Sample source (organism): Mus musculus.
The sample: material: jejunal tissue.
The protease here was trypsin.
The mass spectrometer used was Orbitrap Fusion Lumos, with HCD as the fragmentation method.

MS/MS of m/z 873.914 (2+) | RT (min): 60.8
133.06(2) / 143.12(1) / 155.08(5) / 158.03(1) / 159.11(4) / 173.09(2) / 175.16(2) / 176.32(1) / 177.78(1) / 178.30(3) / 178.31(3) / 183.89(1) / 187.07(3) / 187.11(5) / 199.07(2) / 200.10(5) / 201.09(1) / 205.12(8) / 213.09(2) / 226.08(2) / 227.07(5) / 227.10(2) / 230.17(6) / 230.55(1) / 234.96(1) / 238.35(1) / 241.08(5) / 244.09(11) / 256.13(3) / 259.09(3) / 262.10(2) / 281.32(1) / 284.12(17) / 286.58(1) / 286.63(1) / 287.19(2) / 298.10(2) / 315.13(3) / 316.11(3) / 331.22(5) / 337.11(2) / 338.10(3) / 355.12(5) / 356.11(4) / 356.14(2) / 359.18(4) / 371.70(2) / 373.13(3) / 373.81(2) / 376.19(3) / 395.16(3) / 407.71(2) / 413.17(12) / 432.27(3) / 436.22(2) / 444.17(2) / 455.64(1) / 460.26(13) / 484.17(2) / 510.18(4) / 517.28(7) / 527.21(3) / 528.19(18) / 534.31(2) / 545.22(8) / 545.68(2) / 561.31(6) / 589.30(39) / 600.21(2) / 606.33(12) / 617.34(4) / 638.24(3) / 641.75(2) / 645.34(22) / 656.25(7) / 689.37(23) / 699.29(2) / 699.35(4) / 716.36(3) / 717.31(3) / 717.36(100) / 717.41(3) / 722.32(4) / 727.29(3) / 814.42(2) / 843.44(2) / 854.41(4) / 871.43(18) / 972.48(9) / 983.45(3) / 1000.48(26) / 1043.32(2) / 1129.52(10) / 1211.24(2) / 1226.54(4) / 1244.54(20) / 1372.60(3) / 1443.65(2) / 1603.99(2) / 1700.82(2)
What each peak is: y2 +SV 205.12, b1 +[TMT6plex]-T 331.22, b3 +GE 517.28, b4 +Q 645.34, b6 +PE 871.43, b7 +E 1000.48, b8 +E 1129.52, b9 +D 1244.54, b10 +Q 1372.60, b11 +A 1443.65, y2-H2O 187.11, b6-NH3 854.41, b7-NH3 983.45, b9-H2O 1226.54, a4 617.34, a6 843.44, a7 972.48, int(GEQ) 315.13, int(EDQ-H2O) 355.12, int(PEE) 356.14, int(EDQ) 373.13, int(EDQA) 444.17, int(PEEED) 600.21, whole tag 230.17
First choice: [TMT6plex]-TGEQPEEEDQAVSV
Conf.: 99%
Intensity explained: 29%
Bonds covered: 10 of 13
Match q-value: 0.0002
Source protein: CRS1C-3 (Defa39, Q9D848)
Neutral mass: 1745.813 Da
Order taken from the database: G2-E3, P5-E6, S13-V14